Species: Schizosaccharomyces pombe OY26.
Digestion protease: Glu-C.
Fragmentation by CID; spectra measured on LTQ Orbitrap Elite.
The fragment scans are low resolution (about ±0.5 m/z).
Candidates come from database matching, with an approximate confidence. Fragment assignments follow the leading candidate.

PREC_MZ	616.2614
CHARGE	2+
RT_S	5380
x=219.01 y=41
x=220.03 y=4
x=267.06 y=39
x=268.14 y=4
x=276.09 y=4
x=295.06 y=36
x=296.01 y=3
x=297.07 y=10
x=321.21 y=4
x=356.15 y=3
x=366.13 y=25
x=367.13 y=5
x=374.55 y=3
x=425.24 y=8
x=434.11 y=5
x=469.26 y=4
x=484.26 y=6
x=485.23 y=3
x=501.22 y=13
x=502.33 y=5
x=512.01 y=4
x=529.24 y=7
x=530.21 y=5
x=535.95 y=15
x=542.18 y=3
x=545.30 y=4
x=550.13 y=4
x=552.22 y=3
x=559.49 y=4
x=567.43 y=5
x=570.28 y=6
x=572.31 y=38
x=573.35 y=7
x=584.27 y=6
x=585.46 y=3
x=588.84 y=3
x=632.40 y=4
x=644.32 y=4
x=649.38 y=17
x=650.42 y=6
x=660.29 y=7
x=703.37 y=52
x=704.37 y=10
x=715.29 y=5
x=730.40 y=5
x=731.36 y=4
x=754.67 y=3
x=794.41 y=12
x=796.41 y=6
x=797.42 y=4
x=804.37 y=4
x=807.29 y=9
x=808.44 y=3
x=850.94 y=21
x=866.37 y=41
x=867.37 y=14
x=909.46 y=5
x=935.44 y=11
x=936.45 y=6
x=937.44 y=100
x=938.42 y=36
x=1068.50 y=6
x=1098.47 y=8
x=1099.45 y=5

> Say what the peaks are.
a2 = 267.06, b2 = 295.06, y2 = 297.07, b3 = 366.13, b3 iso1 = 367.13, y3 = 425.24, y7^2 = 469.26, a4 = 501.22, b4 = 529.24, y4 = 572.31, y4 iso1 = 573.35, b5 = 660.29, y5 = 703.37, y5 iso1 = 704.37, b6 = 807.29, b6 iso1 = 808.44, y6 = 866.37, y6 iso1 = 867.37, b7 = 935.44, b7 iso1 = 936.45, y7 = 937.44, y7 iso1 = 938.42, y8 = 1068.50, b8 = 1098.47, b8 iso1 = 1099.45

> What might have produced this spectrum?
YMAYMFKYD (99%)